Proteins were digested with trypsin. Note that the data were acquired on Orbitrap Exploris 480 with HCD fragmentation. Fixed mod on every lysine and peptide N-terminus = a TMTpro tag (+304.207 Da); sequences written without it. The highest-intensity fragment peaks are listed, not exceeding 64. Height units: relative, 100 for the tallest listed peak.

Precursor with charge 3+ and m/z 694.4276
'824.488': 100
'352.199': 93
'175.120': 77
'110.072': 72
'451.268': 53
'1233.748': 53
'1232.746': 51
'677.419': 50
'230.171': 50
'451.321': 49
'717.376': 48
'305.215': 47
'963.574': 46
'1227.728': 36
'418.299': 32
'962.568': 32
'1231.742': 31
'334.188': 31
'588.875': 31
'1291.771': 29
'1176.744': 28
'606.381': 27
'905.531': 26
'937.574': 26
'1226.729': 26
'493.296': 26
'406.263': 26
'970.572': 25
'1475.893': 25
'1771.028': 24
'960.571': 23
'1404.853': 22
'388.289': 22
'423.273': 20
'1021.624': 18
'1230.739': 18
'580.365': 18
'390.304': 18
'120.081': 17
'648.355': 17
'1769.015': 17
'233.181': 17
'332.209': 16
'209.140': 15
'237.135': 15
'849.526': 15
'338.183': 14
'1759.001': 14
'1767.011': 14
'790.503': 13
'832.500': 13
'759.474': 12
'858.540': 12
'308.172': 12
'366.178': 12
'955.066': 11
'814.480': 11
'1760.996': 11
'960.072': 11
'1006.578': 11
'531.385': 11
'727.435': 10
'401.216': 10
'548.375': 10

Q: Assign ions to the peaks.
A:
- 175.120: y1 +R
- 849.526: y4 +NQK
- 1176.744: y7 +TII
- 588.875: y7++
- 1291.771: y8 +D
- 1404.853: y9 +I
- 1475.893: y10 +A
- 406.263: b1 +T
- 493.296: b2 +S
- 606.381: b3 +I
- 677.419: b4 +A
- 790.503: b5 +I
- 905.531: b6 +D
- 1006.578: b7 +T
- 1232.746: b9 +II
- 832.500: y4-NH3
- 580.365: y7-NH3++
- 305.215: intact tag
- 1233.748: b9 M+1

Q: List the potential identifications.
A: TSIAIDTIINQKR (very high, 99%)

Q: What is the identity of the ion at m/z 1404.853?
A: The peak at m/z 1404.853 is the ion y9, which here means the last 9 residues (IDTIINQKR), charge 1+.